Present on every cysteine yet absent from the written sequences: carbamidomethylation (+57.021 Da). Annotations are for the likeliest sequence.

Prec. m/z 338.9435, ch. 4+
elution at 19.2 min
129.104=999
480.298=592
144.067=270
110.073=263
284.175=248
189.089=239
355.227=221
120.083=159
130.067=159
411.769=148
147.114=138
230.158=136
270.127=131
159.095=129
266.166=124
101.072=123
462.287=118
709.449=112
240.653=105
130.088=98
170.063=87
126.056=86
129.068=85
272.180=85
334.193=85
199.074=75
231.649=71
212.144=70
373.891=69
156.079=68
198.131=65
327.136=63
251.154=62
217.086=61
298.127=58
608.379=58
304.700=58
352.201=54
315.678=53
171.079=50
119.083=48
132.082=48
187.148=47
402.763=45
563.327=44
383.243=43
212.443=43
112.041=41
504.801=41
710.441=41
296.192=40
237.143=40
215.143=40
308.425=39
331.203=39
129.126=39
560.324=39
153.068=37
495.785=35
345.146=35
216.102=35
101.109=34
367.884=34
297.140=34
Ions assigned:
y1	147.114
y2	284.175
y3	383.243
y4	480.298
y4++	240.653
y5++	304.700
y6	709.449
y6++	355.227
y7++	411.769
y8++	504.801
b2	217.086
b3	345.146
y1-H2O	129.104
y1-NH3	130.088
y2-H2O	266.166
y4-H2O	462.287
y5-NH3++	296.192
y7-H2O++	402.763
y9-NH3++	560.324
b2-H2O	199.074
b3-H2O	327.136
a2	189.089
int(IT)	215.143
int(PVH)	334.193
imm Q	101.072
imm K	101.109
imm H	110.073
imm W	159.095
Peptide call: DTQWITKPVHK
Chance of being right: 99%
Modifications: none; Calculated monoisotopic mass: 1351.7248 Da; Precursor mass error: +14.8 ppm; Bond coverage: 9 of 10; Taxon: Homo sapiens; Termini: one end was not made by the enzyme; Order not fixed by the main ion series: D1-T2

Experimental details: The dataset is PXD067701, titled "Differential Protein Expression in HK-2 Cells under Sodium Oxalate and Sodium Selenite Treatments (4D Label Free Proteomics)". Taxonomy: Homo sapiens. Sample details: strain: HK-2; material: cells; treatment: sodium oxalate. The proteins were cleaved with trypsin. The instrument was Q Exactive, and the fragmentation method was HCD.